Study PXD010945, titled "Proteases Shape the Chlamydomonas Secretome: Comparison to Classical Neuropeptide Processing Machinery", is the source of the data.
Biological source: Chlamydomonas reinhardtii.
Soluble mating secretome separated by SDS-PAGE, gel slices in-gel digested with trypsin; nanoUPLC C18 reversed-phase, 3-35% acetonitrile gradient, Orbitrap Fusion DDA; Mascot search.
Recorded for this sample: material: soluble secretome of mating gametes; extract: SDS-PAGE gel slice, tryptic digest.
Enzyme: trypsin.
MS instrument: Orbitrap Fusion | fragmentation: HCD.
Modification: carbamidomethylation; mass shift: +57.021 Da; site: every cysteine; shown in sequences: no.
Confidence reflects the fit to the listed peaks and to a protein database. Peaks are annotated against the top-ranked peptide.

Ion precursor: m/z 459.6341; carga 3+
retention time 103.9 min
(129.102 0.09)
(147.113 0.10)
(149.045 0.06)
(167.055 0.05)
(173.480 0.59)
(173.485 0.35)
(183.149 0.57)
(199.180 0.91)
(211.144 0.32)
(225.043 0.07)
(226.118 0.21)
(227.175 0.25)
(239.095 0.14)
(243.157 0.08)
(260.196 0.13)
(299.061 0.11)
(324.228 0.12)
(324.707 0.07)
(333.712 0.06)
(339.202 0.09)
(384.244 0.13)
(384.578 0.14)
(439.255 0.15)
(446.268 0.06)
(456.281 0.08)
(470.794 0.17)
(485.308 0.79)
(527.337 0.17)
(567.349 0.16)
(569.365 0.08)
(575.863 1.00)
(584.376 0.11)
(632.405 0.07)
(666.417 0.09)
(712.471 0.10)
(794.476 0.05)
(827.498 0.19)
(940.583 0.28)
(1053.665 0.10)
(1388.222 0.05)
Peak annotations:
y1-H2O: 129.102
y1: 147.113
internal LP-CO: 183.149
a2: 199.180
internal LP: 211.144
internal PQ: 226.118
b2: 227.175
y4++: 243.157
y2: 260.196
b3: 324.228
internal PQL: 339.202
y10+++: 384.244
y10+++ 13C: 384.578
internal PLLD: 439.255
internal LDKV: 456.281
y8++: 470.794
y4: 485.308
y9++: 527.337
y5-NH3: 567.349
y10++: 575.863
y5: 584.376
y11++: 632.405
internal PLLDKV: 666.417
y6: 712.471
y7: 827.498
y8: 940.583
y9: 1053.665
Shortlist:
1. LLPLLDKVPQLK, confident, 99%
Modifications: none; Molecular formula: C66H117N15O16; Monoisotopic mass: 1375.8803 Da; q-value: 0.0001; Protein match: Dihydroorotase, mitochondrial (CHLRE_11g467550v5, A0A2K3D822); Residues: 204-215; Residues whose order the peaks leave open: P9-Q10